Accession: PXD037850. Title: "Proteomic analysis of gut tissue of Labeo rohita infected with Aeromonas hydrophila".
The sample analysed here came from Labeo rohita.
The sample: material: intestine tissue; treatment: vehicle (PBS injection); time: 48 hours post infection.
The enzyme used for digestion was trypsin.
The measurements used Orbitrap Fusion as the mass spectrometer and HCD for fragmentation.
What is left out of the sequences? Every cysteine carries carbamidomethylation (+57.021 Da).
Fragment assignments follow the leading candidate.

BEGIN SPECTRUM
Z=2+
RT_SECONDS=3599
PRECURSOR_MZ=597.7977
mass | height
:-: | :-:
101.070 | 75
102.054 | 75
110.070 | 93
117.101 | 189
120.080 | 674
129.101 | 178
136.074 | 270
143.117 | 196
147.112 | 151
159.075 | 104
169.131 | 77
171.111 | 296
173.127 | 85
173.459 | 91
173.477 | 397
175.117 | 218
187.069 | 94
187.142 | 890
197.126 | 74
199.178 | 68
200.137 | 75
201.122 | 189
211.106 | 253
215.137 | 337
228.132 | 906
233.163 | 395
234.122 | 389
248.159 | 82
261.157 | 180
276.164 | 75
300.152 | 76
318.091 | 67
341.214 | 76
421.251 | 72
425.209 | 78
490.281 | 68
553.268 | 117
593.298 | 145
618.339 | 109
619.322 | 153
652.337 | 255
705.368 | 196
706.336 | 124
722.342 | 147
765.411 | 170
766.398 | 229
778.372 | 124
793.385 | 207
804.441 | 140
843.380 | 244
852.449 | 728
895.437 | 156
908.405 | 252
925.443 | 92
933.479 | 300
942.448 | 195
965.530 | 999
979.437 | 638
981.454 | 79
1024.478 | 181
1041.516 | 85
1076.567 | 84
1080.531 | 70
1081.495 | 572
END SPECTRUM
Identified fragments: {"y(1)": 147.11, "y(2)": 248.16, "y(4)": 490.28, "y(5)": 619.32, "y(6)": 766.40, "y(7)": 895.44, "y(8)": 1024.48, "y(9)": 1081.50, "b(2)": 171.11, "b(3)": 300.15, "y(1)-18": 129.10, "a(2)": 143.12, "immonium E": 102.05, "immonium F": 120.08}
Peptide candidates: {"IGEEFEEITK": "secure, 99%"}
Monoisotopic mass: 1193.5816 Da
Mass error: -0.6 ppm
Explained intensity: 21%
Cleavages seen: 8 of 9
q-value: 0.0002
Protein match: Retinoid-binding protein 7 (H4Q32_012403, A0ABQ8MLU0)
Location: 67-76
Protein's organism: Labeo rohita
Order not shown by the fragments: E7-I8
Apparently also in the isolation window: VQISLVQYSR, charge 2, m/z 596.84; its peaks: y(1) 175.12, b(2) 228.13, b(3) 341.21, y(3) 425.21, y(4) 553.27, y(5) 652.34, y(7) 852.45, y(8) 965.53